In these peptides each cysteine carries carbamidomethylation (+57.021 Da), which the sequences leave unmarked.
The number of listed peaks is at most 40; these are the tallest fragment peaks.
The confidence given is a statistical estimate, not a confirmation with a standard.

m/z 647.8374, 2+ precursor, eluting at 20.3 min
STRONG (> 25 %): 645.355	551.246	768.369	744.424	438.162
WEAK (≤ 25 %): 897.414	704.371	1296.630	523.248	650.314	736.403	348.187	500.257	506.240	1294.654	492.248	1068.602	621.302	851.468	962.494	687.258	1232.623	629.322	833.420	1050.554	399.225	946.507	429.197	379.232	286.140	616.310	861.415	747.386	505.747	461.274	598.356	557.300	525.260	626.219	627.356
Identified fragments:
348.19 y3
438.16 b4
461.27 y4
523.25 a5
551.25 b5
645.36 y6
650.31 b6
744.42 y7
1068.60 y10
1294.65 parent
Leading candidate: [Glu->pyro-Glu]-EDPNLVPSISNK (prob. 75%)
Precursor neutral mass: 1293.660 Da

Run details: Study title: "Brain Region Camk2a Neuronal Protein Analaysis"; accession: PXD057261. Taxon: Mus musculus. Experimental condition: extract: BONCAT-labelled protein enrichment (DBCO beads). The protease used was trypsin. The peptides were measured on timsTOF Pro.